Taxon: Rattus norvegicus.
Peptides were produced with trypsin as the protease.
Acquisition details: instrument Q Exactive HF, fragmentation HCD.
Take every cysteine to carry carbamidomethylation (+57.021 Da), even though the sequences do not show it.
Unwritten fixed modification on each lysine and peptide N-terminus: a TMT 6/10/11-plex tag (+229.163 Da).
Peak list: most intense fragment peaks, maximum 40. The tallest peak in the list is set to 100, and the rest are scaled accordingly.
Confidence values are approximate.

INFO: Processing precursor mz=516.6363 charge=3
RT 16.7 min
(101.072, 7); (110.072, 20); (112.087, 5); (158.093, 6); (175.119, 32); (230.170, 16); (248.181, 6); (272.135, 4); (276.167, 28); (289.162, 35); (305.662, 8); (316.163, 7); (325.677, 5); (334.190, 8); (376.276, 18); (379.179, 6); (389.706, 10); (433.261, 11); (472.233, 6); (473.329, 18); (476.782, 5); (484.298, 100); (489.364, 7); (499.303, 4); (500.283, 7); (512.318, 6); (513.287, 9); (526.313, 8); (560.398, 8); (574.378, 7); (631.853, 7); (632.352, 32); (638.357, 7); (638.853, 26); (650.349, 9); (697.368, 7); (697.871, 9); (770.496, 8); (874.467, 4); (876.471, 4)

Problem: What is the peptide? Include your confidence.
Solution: APDHQPVTPK
Confidence: high

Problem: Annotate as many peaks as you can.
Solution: y1+ (376.276); y2+ (473.329); y3+ (574.378); y5+ (770.496); b3+ (513.287); b4+ (650.349); b4++ (325.677); b5++ (389.706); imm. Q (101.072); imm. H (110.072); tag ion (230.170)

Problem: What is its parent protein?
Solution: Zinc finger CCCH-type antiviral protein 1 (Zc3hav1, F7F0B1), residues 774 to 783.

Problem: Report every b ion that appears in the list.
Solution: b3, b4 and b5.

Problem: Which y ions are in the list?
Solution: y1, y2, y3 and y5.